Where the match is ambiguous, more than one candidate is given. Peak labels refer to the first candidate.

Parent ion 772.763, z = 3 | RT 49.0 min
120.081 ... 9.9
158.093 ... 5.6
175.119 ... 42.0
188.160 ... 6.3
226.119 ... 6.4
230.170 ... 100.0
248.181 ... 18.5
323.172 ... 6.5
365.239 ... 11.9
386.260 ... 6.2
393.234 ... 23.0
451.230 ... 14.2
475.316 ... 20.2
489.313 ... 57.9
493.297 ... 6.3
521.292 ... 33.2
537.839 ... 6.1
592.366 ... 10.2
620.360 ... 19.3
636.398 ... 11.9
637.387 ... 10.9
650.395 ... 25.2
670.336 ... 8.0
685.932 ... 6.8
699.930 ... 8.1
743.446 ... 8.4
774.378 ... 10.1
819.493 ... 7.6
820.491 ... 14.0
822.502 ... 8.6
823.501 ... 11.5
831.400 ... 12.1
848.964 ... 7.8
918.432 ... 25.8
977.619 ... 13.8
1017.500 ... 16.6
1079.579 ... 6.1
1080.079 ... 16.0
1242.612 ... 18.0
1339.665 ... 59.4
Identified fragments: 175.12 (y1 +R), 451.23 (y3 +FE), 226.12 (y3(2+)), 774.38 (y6 +PPE), 831.40 (y7 +G), 918.43 (y8 +S), 1017.50 (y9 +V), 1242.61 (y11 +PQ), 1339.67 (y12 +P), 670.34 (y12(2+)), 848.96 (y13(2+) +K(+229.16)), 393.23 (b1 +(+229.16)-Y), 521.29 (b2 +Q), 620.36 (b3 +V), 977.62 (b4 +K(+229.16)), 489.31 (b4(2+)), 537.84 (b5(2+) +P), 650.40 (b7(2+) +PQ), 699.93 (b8(2+) +V), 743.45 (b9(2+) +S), 158.09 (y1-NH3), 365.24 (a1), 493.30 (a2), 592.37 (a3), 323.17 (int. PPQ), 120.08 (imm(F)), 230.17 (intact tag)
Likeliest peptide: (+229.16)-YQVK(+229.16)PPQVSGPPEFER
Probability correct: 0.99
Not ruled out: none close
Modifications: a TMT 6/10/11-plex tag on the N-terminus and a TMT 6/10/11-plex tag on K4
Formula: C101[13C]8H168N24[15N]2O29
Theoretical neutral mass: 2315.2680 Da
Residues whose order the peaks leave open: P6-Q7, P11-E13, F14-E15

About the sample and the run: Material from Synechococcus elongatus PCC 7942 = FACHB-805 was analysed. Sample details: strain: PCC 7942. Digested with trypsin. Measured on Q Exactive HF.